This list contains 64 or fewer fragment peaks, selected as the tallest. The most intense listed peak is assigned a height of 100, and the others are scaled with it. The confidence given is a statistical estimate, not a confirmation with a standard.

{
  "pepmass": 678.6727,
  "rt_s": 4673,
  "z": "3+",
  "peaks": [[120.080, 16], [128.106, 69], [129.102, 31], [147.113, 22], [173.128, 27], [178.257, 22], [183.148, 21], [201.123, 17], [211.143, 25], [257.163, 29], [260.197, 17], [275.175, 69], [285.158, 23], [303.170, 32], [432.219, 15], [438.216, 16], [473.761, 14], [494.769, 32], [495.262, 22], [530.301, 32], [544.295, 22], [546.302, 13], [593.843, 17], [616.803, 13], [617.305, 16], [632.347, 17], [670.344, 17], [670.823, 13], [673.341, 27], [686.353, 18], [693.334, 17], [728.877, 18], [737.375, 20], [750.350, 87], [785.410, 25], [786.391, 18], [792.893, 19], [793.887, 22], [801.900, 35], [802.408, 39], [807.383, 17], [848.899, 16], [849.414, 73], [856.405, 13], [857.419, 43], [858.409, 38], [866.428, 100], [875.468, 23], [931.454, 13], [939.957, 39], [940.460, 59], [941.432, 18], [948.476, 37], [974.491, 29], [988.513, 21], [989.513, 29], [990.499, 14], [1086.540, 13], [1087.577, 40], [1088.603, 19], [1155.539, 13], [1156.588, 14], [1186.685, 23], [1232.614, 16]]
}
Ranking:
  [Acetyl]-LFEEQLDKNNEDEKLK	60%
Peak annotations: 866.428 [y14^2+] | 750.350 [b12-18^2+] | 128.106 [a1] | 275.175 [a2] | 940.460 [y15^2+ iso1] | 857.419 [y7-18] | 802.408 [b6] | 939.957 [y15^2+] | 858.409 [y7-17] | 801.900 [y13^2+] | 303.170 [b2] | 129.102 [y1-18] | 673.341 [y11^2+] | 285.158 [b2-18] | 147.113 [y1] | 737.375 [y12^2+] | 792.893 [y13-18^2+] | 728.877 [y12-17^2+] | 260.197 [y2] | 1232.614 [y10] | 120.080 [Imm-F] | 617.305 [y10^2+ iso1] | 432.219 [b3] | 931.454 [y15-17^2+] | 616.803 [y10^2+]

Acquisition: Sample details: organism: Saccharomyces cerevisiae. Protease: trypsin. Method used for fragmentation: HCD.